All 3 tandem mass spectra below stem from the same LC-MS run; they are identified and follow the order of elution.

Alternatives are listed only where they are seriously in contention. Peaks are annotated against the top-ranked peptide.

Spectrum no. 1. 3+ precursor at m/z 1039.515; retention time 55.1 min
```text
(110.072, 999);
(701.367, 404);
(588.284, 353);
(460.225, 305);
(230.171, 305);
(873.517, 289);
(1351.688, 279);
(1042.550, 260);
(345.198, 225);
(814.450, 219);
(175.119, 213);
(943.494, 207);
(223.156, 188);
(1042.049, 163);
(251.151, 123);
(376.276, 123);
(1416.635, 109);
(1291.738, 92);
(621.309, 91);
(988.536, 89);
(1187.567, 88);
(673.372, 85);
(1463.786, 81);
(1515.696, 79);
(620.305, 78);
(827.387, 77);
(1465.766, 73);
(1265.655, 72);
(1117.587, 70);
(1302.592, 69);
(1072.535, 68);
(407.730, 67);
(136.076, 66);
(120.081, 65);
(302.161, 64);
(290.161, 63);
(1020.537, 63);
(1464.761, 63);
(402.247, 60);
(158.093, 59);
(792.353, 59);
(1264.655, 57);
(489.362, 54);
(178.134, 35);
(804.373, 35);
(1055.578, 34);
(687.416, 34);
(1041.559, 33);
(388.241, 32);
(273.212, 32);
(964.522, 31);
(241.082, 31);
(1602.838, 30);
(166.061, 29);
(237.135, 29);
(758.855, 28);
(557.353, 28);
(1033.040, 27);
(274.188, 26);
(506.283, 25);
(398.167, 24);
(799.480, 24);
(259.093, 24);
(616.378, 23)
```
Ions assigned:
- 175.119: y1 +R
- 274.188: y2 +V
- 402.247: y3 +Q
- 616.378: y5 +TL
- 687.416: y6 +A
- 873.517: y8 +SV
- 988.536: y9 +D
- 1117.587: y10 +E
- 1264.655: y11 +F
- 1351.688: y12 +S
- 1464.761: y13 +I
- 345.198: b1 +[+229.1629]-D
- 460.225: b2 +D
- 588.284: b3 +Q
- 701.367: b4 +I
- 814.450: b5 +L
- 943.494: b6 +E
- 1072.535: b7 +E
- 1187.567: b8 +N[+0.9840]
- 1302.592: b9 +D
- 1416.635: b10 +N
- 1515.696: b11 +V
- 158.093: y1-NH3
- 673.372: a4
- 223.156: internal-HI-CO
- 237.135: internal-VH
- 241.082: internal-EE-H2O
- 251.151: internal-HI
- 259.093: internal-EE
- 110.072: imm. H
- 120.081: imm. F
- 230.171: intact tag
- 1265.655: y11 13C
- 1465.766: y13 13C
Shortlist:
1) [+229.1629]-DDQILEEN[+0.9840]DNVHISFEDSVATLQVR - near certain
Explained intensity: 74%
Source protein: Titin (Ttn, A2ASS6)
Taxon: Mus musculus

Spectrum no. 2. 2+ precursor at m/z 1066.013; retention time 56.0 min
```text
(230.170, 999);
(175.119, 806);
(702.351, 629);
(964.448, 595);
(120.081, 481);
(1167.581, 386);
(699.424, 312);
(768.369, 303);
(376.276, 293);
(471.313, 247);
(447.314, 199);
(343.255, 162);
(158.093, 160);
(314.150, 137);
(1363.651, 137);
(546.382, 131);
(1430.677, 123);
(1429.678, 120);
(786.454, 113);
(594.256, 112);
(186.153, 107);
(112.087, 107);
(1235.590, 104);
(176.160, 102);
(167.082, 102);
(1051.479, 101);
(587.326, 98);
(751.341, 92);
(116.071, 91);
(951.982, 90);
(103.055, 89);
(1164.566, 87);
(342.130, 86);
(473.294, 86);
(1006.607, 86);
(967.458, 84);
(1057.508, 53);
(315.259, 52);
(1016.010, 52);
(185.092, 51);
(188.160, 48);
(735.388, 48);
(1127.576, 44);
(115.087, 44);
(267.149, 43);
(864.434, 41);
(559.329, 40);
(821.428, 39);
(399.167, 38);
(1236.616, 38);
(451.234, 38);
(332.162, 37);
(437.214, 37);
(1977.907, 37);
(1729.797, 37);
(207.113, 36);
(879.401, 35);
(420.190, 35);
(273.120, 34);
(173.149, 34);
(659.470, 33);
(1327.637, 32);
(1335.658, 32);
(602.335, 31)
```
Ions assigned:
- 175.119: y1 +R
- 437.214: y3 +FD
- 768.369: y6 +PSF
- 967.458: y8 +AQ
- 1167.581: y10 +SL
- 1429.678: y12 +FD
- 587.326: b2 +[+229.1629]-EK[+100.0160]
- 702.351: b3 +D
- 964.448: b5 +FD
- 1051.479: b6 +S
- 1164.566: b7 +L
- 1235.590: b8 +A
- 1363.651: b9 +Q
- 158.093: y1-NH3
- 273.120: y2-NH3
- 420.190: y3-NH3
- 751.341: y6-NH3
- 879.401: y7-NH3
- 559.329: a2
- 1335.658: a9
- 1057.508: p-NH3++
- 167.082: internal-PS-H2O
- 185.092: internal-PS
- 314.150: internal-PSF-H2O
- 332.162: internal-PSF
- 594.256: internal-PSFFD
- 112.087: imm. R-NH3
- 120.081: imm. F
- 230.170: intact tag
- 1430.677: y12 13C
Shortlist:
1) [+229.1629]-EK[+100.0160]DFDSLAQPSFFDR - very likely
Explained intensity: 67%
Source protein: Collagen alpha-2(VI) chain (Col6a2, Q02788)
Taxon: Mus musculus

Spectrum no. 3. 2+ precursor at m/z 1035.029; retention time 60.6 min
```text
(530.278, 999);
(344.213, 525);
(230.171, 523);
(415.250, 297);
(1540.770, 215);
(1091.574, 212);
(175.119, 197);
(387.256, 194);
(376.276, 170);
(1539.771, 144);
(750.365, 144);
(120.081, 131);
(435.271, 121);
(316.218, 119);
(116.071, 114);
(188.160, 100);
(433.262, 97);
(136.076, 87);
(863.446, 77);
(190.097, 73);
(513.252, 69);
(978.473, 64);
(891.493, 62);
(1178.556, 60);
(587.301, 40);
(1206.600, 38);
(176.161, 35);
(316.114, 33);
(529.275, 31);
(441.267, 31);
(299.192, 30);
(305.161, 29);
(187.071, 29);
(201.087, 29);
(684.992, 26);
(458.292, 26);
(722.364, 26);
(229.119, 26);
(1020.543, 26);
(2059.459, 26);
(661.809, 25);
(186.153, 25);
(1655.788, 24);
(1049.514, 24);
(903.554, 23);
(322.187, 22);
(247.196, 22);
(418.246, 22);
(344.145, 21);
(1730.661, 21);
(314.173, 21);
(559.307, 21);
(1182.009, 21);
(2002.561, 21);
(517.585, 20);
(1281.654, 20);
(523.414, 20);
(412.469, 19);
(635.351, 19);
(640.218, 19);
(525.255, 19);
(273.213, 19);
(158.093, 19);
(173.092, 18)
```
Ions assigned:
- 175.119: y1 +R
- 322.187: y2 +F
- 435.271: y3 +I
- 635.351: y5 +AE
- 891.493: y7 +E[+14.0157]L
- 1020.543: y8 +E
- 1091.574: y9 +A
- 1206.600: y10 +D
- 1539.771: y13 +GYI
- 344.213: b1 +[+229.1629]-N
- 415.250: b2 +A
- 530.278: b3 +D
- 587.301: b4 +G
- 750.365: b5 +Y
- 863.446: b6 +I
- 978.473: b7 +D
- 1049.514: b8 +A
- 1178.556: b9 +E
- 158.093: y1-NH3
- 305.161: y2-NH3
- 418.246: y3-NH3
- 513.252: b3-NH3
- 316.218: a1
- 387.256: a2
- 559.307: a4
- 722.364: a5
- 173.092: internal-AE-CO
- 187.071: internal-AD
- 201.087: internal-AE
- 229.119: internal-ID
- 314.173: internal-LAE
- 316.114: internal-DAE
- 344.145: internal-AEE[+14.0157]
- 120.081: imm. F
- 136.076: imm. Y
- 230.171: intact tag
- 1540.770: y13 13C
Shortlist:
1) [+229.1629]-NADGYIDAEE[+14.0157]LAEIFR - very likely
Explained intensity: 81%
Source protein: Troponin C, skeletal muscle (Tnnc2, P20801)
Taxon: Mus musculus

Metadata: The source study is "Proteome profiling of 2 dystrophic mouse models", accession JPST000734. Organism of origin: Mus musculus. Proteome profiling of tibialis anterior muscle from wild-type C57BL/6 mice and two dystrophin-deficient Duchenne muscular dystrophy models (mdx and mdx52) at three ages, with three mice per group. Each age was analysed as one TMT10 set containing all three genotypes, then fractionated by peptide isoelectric focusing. The enzyme used for digestion was trypsin. Fragmentation was carried out by HCD, with Q Exactive as the instrument.